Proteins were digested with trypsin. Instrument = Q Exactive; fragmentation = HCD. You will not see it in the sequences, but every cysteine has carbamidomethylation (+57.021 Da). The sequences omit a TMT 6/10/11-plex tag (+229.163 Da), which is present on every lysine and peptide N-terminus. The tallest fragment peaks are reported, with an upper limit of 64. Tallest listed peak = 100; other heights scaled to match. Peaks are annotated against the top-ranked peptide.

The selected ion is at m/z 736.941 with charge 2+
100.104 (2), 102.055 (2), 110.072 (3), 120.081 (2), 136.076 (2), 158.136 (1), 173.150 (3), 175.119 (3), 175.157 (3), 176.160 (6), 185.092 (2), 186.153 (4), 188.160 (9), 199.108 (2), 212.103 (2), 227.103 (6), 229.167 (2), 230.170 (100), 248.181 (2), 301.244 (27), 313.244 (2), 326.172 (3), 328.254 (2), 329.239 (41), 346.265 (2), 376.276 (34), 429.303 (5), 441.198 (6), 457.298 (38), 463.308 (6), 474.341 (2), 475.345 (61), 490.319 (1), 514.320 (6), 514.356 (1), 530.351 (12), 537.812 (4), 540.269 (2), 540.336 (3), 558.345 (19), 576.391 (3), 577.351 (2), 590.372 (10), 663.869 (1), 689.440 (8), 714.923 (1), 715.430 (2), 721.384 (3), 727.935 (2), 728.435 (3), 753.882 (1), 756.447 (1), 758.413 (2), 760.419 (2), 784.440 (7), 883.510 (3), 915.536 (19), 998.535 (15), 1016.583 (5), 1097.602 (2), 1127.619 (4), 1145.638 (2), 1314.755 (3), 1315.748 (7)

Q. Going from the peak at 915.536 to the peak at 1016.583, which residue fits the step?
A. The step is 101.047; threonine (T) has residue mass 101.048 and matches it.

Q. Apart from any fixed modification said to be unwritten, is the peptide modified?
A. The answer is no.

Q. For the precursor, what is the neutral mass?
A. In daltons, 1471.867, from (m/z − 1.00728) × 2.

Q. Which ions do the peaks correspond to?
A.
- 102.06: E immonium
- 199.11: internal TP
- 227.10: internal PE
- 230.17: intact tag
- 301.24: a1
- 326.17: internal PEV
- 329.24: b1
- 376.28: y1
- 429.30: a2
- 441.20: internal PEVD
- 457.30: b2
- 475.35: y2
- 530.35: a3
- 540.27: internal PEVDV
- 540.34: b3-H2O
- 558.35: b3
- 590.37: y3
- 689.44: y4
- 727.94: p-H2O^2
- 728.44: p-H2O^2 13C
- 756.45: a5
- 784.44: b5
- 883.51: b6
- 915.54: y6
- 998.54: b7
- 1016.58: y7
- 1097.60: b8
- 1127.62: y8-NH3

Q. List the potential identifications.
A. VQTPEVDVK
Probability: 99%
Other possibilities: none close